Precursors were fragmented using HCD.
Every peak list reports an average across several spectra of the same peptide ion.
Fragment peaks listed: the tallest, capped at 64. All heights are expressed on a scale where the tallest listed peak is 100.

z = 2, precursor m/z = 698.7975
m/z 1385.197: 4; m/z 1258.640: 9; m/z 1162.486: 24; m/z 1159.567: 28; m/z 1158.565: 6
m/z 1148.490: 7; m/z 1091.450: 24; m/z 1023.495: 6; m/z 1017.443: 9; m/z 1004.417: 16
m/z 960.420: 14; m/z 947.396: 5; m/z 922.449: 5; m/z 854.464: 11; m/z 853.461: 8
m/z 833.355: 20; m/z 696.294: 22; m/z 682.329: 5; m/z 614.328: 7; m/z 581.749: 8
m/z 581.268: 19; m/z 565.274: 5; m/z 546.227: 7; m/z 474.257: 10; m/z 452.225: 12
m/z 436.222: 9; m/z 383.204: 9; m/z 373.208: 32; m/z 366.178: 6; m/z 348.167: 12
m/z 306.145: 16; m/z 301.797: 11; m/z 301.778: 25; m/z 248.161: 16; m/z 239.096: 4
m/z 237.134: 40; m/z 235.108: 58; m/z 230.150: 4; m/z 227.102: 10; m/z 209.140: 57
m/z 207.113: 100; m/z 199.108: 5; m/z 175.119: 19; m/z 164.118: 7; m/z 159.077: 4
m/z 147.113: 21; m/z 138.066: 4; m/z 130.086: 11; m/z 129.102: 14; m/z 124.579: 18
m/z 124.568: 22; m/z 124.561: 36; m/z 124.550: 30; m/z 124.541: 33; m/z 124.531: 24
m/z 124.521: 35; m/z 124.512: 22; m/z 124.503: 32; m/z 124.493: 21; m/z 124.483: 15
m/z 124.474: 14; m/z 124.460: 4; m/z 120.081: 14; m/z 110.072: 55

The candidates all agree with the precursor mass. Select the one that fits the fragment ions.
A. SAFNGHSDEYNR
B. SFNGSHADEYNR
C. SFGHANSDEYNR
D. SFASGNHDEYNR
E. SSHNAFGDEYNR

Result: D, SFASGNHDEYNR. b and y ions matched to peaks: 8 for A, 7 for B, 7 for C, 13 for D and 4 for E.

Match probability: 0.99
Peak labels: imm H (110.07), imm F (120.08), y1 (175.12), a2 (207.11), b2 (235.11), b3 (306.15), y3 (452.23), y9^2 (546.23), y4 (581.27), y10^2 (581.75), y5 (696.29), y6 (833.36), y7 (947.40), y8 (1004.42), y9 (1091.45), y10 (1162.49)